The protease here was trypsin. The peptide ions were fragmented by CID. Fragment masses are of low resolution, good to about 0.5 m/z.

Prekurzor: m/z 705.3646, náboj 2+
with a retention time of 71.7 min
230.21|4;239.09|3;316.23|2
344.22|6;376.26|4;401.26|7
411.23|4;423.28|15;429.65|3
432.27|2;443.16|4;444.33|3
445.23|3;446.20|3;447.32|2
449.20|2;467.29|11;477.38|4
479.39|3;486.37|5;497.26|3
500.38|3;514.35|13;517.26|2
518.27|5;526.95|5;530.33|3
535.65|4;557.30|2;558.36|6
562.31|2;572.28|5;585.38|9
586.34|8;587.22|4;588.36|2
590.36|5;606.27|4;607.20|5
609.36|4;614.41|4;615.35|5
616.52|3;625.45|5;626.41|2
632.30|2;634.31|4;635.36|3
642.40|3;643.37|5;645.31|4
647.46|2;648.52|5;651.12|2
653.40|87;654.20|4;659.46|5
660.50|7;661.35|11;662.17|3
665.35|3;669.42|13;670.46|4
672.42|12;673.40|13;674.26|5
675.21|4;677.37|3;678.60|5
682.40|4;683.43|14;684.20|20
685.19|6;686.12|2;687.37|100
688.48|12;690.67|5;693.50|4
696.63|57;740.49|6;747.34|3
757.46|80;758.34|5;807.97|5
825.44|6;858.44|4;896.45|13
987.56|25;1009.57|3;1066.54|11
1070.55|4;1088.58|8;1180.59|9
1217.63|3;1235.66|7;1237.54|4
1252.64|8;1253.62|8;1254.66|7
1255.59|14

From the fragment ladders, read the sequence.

The precursor at m/z 705.3646 with charge 2+ has a neutral mass of 1408.715 Da.

The y series goes from the C-terminus, and its starting value is water plus a proton (19.018):
y? 423.28: +404.26 = an unread stretch
y? 653.40: +230.12 = a gap consistent with D + D, or E + T, or M + V
y? 825.44: +172.04 = a gap consistent with A + T, or D + G
y? 896.45: +71.01 = A
y? 1009.57: +113.12 = L/I
y? 1066.54: +56.97 = G
Step from the final y ion to the whole peptide (MH+): 343.18 = N with the terminal +229.16

With a proton (1.007) as the starting point, the b ladder from the N-terminus reads:
b1 344.22: +343.21 = N with the terminal +229.16
b2 401.26: +57.04 = G
b3 514.35: +113.09 = L/I
b4 585.38: +71.03 = A
b5 642.40: +57.02 = G
b6 757.46: +115.06 = D
b7 858.44: +100.98 = T
b8 987.56: +129.12 = E
b9 1088.58: +101.02 = T
b10 1235.66: +147.08 = F
From the last b ion to the whole peptide (MH+ - H2O): 156.05 = R

We match the spectrum to (tmt)-NGLAGDTETFR, calculated mass 1408.715 Da. The masses do not tell L from I, so that choice is not read from the ladders.

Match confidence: 99%
Peak assignments: y5 653.40 | b6 757.46 | parent-H2O^2+ 696.63 | b8 987.56 | y3 423.28 | y8 896.45 | b3 514.35 | y10 1066.54 | b4 585.38 | b9 1088.58 | b2 401.26 | b10 1235.66 | y7 825.44 | b1 344.22 | b6-NH3 740.49 | a3 486.37 | b5-NH3 625.45 | b6 iso1 758.34 | y5 iso1 654.20 | b9-H2O 1070.55 | b7 858.44 | y9 1009.57 | b10-H2O 1217.63 | b5 642.40 | b3-NH3 497.26 | a1 316.23 | b5-NH3 iso1 626.41 | a4 557.30